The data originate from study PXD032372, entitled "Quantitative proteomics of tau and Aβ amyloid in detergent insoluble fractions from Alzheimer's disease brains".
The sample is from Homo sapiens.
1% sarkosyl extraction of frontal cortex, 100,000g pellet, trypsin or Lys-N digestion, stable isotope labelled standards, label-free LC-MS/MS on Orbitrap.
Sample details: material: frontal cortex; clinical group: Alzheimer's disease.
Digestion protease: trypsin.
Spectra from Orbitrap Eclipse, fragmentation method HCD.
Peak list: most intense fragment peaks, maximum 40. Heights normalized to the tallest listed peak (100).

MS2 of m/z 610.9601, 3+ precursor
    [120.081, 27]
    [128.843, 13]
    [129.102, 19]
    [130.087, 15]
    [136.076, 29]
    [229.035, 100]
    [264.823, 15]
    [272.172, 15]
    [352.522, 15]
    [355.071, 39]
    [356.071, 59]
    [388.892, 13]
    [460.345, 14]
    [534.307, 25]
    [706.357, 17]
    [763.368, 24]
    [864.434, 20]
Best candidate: INVYYNEATGGN(deam)YVPR 90%
Modified residues: deamidation on N12; Chemical formula: C82H119N21O27; Calculated monoisotopic mass: 1829.8584 Da; Error: +0.0 ppm; Protein match: Tubulin beta-4A chain (TUBB4A, P04350); Species: Homo sapiens; Residues whose order the peaks leave open: I1-A8, G11-N12, Y13-V14, P15-R16
Fragment ions: 272.172 y2, 534.307 y4, 706.357 y6, 763.368 y7, 864.434 y8, 136.076 immonium Y